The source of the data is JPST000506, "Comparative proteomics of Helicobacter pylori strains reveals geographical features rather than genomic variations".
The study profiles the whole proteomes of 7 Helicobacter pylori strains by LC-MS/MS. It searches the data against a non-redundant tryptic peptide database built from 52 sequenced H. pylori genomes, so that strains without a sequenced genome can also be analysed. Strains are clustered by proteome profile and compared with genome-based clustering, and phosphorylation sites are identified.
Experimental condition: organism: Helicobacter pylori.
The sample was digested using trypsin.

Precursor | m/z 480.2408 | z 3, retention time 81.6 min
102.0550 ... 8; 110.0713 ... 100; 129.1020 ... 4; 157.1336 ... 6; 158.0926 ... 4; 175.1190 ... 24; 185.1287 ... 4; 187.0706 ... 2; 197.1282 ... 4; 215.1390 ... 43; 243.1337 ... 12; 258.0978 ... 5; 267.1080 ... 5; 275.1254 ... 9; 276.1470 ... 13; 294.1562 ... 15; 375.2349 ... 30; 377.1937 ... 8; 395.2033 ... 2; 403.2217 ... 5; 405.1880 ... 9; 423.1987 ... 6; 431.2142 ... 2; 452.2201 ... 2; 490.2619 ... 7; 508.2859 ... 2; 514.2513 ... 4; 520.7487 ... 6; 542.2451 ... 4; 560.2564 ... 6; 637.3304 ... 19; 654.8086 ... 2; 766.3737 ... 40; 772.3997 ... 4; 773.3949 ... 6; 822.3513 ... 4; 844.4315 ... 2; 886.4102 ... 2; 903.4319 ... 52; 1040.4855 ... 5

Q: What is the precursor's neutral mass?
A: Mass (neutral) 1437.701 Da, computed as (m/z − 1.00728) × 3.

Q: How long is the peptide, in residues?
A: 12 residues.

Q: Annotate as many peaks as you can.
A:
y1 +R: 175.1190
y3 +SL: 375.2349
y4 +D: 490.2619
y5 +F: 637.3304
y6 +E: 766.3737
y7 +H: 903.4319
y7^2: 452.2201
y8 +H: 1040.4855
y8^2: 520.7487
b2 +IE: 243.1337
y1-NH3: 158.0926
y7-NH3: 886.4102
y11-NH3^2: 654.8086
a2: 215.1390
EG internal: 187.0706
HE internal: 267.1080
HH internal: 275.1254
GVH internal: 294.1562
EGVH internal: 423.1987
GVHH internal: 431.2142
Imm-E: 102.0550
Imm-H: 110.0713

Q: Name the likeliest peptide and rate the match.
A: IEGVHHEFDSLR
How sure: 99%

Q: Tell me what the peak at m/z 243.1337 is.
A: m/z 243.1337 is b2: the first 2 residues (IE), charge 1+.

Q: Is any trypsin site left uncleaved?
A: No.

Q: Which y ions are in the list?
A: y1, y3, y4, y5, y6, y7 and y8.

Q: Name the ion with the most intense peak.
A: Ion: Imm-H. m/z: 110.0713. Corresponds to the immonium ion of histidine.